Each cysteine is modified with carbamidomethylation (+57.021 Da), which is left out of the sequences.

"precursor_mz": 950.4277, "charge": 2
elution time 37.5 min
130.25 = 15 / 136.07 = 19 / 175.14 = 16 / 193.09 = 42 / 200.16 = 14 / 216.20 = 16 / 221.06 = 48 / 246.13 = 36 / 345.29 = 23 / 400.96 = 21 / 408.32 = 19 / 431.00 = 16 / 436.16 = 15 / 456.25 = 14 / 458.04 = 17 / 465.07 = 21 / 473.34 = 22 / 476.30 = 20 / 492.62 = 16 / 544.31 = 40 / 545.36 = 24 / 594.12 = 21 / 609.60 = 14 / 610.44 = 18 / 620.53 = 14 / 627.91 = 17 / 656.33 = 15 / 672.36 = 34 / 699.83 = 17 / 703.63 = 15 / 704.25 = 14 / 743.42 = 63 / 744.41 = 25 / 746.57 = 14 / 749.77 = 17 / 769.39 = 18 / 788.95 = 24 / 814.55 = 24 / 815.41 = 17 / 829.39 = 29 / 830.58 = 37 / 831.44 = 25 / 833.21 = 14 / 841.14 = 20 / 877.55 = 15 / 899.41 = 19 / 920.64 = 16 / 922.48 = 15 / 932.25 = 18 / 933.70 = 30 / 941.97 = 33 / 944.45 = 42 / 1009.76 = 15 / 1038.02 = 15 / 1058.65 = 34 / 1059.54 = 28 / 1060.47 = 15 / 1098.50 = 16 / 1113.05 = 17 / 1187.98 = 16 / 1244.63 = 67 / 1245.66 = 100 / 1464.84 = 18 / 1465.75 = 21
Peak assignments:
| m/z | ion |
|---|---|
| 136.07 | immonium Y |
| 175.14 | y1 |
| 193.09 | a2 |
| 221.06 | b2 |
| 246.13 | y2 |
| 345.29 | y3 |
| 436.16 | b4 |
| 456.25 | y4-NH3 |
| 473.34 | y4 |
| 476.30 | b5-NH3 |
| 544.31 | y5 |
| 656.33 | b6 |
| 672.36 | y6 |
| 704.25 | y13^2+ |
| 743.42 | y7 |
| 744.41 | y7 iso1 |
| 814.55 | y8 |
| 1058.65 | y10 |
| 1059.54 | y10 iso1 |
| 1244.63 | y12 |
Hits:
  GYSQGYGEDEAAQAQVAR | firm, 99%
Modified residues: none
Elemental formula: C79H118N24O31
Calculated mass: 1898.8395 Da
Precursor mass error: +0.7 ppm
Explained intensity: 39%
Cleavages seen: 13 of 17
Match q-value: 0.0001
Residues the ladder does not order: G1-Y2, S3-Q4, G7-E8, D9-E10

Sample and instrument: The sample originates from Methylorubrum extorquens PA1. Sample details: strain: PA1; material: bacterial cells; setting: in planta (Arabidopsis thaliana phyllosphere). The sample was digested using trypsin. The fragmentation method was HCD, and the measurements were made on Orbitrap Fusion. Fragment masses are of low resolution, good to about 0.5 m/z.